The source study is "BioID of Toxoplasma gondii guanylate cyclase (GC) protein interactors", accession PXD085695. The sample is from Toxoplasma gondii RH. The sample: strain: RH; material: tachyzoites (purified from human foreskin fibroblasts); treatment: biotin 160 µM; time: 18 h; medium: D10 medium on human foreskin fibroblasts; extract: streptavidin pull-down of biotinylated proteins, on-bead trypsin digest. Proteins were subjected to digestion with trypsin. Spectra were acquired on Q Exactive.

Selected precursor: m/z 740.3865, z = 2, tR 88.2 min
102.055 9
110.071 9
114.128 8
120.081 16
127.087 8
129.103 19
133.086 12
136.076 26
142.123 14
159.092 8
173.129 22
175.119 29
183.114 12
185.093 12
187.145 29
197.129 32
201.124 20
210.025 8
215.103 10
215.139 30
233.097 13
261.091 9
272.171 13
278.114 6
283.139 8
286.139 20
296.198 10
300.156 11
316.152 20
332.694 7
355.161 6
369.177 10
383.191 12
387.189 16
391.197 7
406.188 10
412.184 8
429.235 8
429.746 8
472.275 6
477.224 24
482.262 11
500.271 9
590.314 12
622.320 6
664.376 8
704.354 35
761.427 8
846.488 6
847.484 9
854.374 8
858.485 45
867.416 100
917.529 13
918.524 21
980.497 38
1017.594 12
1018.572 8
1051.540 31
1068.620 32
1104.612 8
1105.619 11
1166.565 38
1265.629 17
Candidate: ITVDAIYNIACQR - 0.99
Molecular formula: C64H106N18O20S | Calculated mass: 1478.7551 Da | Precursor error: +2.2 ppm | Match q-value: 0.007 | Measured neutral mass: 1478.758 Da | Residues whose order the peaks leave open: I1-T2, C11-Q12
Annotation: 175.12 y(1), 406.19 y(3), 477.22 y(4), 590.31 y(5), 704.35 y(6), 867.42 y(7), 980.50 y(8), 1051.54 y(9), 1166.57 y(10), 1265.63 y(11), 215.14 b(2), 429.24 b(4), 500.27 b(5), 197.13 b(2)-H2O, 296.20 b(3)-H2O, 482.26 b(5)-H2O, 187.15 a(2), 472.28 a(5), 173.13 int(TV-CO), 183.11 int(TV-H2O), 201.12 int(TV), 215.10 int(VD), 278.11 int(YN), 286.14 int(VDA), 300.16 int(DAI), 316.15 int(TVD), 387.19 int(TVDA), 391.20 int(IYN), 136.08 Imm-Y